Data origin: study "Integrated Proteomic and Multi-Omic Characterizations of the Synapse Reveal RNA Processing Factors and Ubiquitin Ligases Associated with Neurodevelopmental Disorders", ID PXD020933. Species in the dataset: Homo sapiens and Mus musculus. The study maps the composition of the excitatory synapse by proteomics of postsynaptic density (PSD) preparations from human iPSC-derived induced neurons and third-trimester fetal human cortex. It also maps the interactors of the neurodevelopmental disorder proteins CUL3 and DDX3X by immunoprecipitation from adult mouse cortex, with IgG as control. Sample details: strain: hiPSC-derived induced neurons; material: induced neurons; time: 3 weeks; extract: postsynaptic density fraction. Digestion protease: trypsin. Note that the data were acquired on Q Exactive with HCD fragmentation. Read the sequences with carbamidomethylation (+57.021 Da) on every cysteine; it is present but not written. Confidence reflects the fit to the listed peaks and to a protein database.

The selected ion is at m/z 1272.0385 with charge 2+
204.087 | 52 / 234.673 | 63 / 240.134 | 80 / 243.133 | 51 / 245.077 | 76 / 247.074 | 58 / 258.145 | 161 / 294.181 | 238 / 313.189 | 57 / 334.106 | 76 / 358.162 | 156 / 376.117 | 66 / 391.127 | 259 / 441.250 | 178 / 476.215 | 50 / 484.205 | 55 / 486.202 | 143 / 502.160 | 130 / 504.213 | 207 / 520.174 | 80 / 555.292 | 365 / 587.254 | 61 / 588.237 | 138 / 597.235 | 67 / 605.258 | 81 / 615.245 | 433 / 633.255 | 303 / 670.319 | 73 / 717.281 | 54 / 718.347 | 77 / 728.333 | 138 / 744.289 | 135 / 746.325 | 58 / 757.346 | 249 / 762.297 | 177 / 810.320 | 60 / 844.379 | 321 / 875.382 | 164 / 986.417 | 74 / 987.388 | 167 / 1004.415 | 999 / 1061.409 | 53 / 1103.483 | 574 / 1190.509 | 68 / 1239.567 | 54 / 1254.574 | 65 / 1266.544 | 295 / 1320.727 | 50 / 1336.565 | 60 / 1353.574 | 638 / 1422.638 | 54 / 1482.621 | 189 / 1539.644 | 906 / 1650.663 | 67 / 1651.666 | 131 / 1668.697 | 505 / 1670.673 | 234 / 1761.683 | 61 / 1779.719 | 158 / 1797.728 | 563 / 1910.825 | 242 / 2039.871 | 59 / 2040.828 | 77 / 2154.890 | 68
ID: IGSMDELEEGESYVCSSDNFFK
ID confidence: very high
Modifications: only the fixed ones
Chemical formula: C108H159N25O42S2
Precursor error: +4.3 ppm
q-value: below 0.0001
Interpreted peaks:
ion	m/z
b3-H2O	240.134
int(EL)	243.133
int(DE)	245.077
int(MD)	247.074
b3	258.145
y2	294.181
int(SMD)	334.106
int(DEL)	358.162
int(MDE)	376.117
int(GSMD)	391.127
y3	441.250
a5	476.215
b5-H2O	486.202
b5	504.213
y4	555.292
a6	605.258
b6-H2O	615.245
b6	633.255
y5	670.319
b7-H2O	728.333
y6	757.346
y7	844.379
b8	875.382
b9-H2O	986.417
y8-NH3	987.388
b9	1004.415
y9	1103.483
y10	1266.544
y11-NH3	1336.565
y11	1353.574
y12	1482.621
b14	1539.644
y14-H2O	1650.663
y14-NH3	1651.666
y14	1668.697
y15-H2O	1779.719
y15	1797.728
y16	1910.825
y17	2039.871
y18	2154.890